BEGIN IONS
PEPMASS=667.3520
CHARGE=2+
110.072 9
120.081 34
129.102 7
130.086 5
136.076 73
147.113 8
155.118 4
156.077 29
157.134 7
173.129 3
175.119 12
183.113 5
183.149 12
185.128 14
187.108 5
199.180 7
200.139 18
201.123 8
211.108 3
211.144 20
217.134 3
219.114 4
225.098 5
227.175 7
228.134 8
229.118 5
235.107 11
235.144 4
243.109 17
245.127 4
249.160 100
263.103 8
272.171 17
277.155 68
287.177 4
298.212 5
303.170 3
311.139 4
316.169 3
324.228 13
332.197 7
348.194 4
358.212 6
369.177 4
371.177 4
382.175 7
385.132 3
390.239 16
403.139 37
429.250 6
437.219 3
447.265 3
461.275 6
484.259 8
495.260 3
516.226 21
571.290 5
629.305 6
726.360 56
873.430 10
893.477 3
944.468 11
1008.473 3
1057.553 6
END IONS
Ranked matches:
  YIIAFPLIC[Carbamidomethyl]SH (firm)
Monoisotopic mass: 1332.6900 Da
Precursor error: -0.4 ppm
Intensity explained: 79%
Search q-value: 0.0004
Neutral mass: 1332.689 Da
Order taken from the database: Y1-I2
Ions assigned:
156.077	y1
243.109	y2
403.139	y3
516.226	y4
629.305	y5
726.360	y6
873.430	y7
437.219	y7²⁺
944.468	y8
1057.553	y9
277.155	b2
390.239	b3
461.275	b4
225.098	y2-H2O
385.132	y3-H2O
249.160	a2
157.134	IA-CO internal
183.149	PL-CO internal
185.128	IA internal
199.180	II-CO internal
211.144	PL internal
217.134	FP-CO internal
219.114	AF internal
227.175	II internal
245.127	FP internal
298.212	IIA internal
324.228	PLI internal
332.197	IAF internal
358.212	FPL internal
429.250	IAFP internal
484.259	PLIC[Carbamidomethyl] internal
571.290	PLIC[Carbamidomethyl]S internal
110.072	immonium H
120.081	immonium F
136.076	immonium Y

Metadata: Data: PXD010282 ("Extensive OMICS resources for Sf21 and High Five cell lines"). Organisms in this study: Spodoptera frugiperda and Trichoplusia ni. Sample details: strain: Sf21; material: cells; extract: tryptic peptides, high pH reversed-phase prefractionated; method: MaxQuant Andromeda peak list, HCD FTMS. Proteins were digested with trypsin. Peaks come from MaxQuant's processed lists, in which most multiply charged fragments are given as 1+.